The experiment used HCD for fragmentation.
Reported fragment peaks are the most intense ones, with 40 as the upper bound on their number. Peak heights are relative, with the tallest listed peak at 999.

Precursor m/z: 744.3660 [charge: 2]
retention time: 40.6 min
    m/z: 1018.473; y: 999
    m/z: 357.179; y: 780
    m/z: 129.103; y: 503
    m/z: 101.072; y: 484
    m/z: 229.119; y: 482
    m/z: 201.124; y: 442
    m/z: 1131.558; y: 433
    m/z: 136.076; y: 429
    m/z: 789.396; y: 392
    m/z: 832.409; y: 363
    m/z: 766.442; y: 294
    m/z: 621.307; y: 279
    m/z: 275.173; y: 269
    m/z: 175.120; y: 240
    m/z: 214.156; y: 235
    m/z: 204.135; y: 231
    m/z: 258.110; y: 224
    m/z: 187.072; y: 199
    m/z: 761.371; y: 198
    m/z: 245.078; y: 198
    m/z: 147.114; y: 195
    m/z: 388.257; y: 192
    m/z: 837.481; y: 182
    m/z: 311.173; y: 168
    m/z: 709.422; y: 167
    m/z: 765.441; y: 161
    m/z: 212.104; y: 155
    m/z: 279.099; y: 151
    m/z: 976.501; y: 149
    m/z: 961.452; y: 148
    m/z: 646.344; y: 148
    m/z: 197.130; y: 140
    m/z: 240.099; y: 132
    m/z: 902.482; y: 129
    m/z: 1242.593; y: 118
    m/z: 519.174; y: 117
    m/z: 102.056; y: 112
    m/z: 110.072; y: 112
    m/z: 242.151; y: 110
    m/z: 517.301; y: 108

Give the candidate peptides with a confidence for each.
VEQLGEADEELAGK
How sure: 0.99

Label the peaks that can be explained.
1018.473 (y10); 357.179 (b3); 129.103 (y1-18); 101.072 (Imm-Q); 229.119 (b2); 201.124 (a2); 1131.558 (y11); 832.409 (y8); 621.307 (y12-18^2); 275.173 (y3); 214.156 (internal QL-28); 204.135 (y2); 258.110 (internal EQ); 187.072 (internal GE); 761.371 (y7); 245.078 (internal DE); 147.114 (y1); 388.257 (y4); 961.452 (y9); 646.344 (y6); 240.099 (internal EQ-18); 1242.593 (y12-17); 102.056 (Imm-E); 242.151 (internal QL); 517.301 (y5)

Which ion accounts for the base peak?
The peak at m/z 1018.473 comes from y10, that is, the last 10 residues (GEADEELAGK), charge 1+.

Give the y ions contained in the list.
y1, y2, y3, y4, y5, y6, y7, y8, y9, y10 and y11.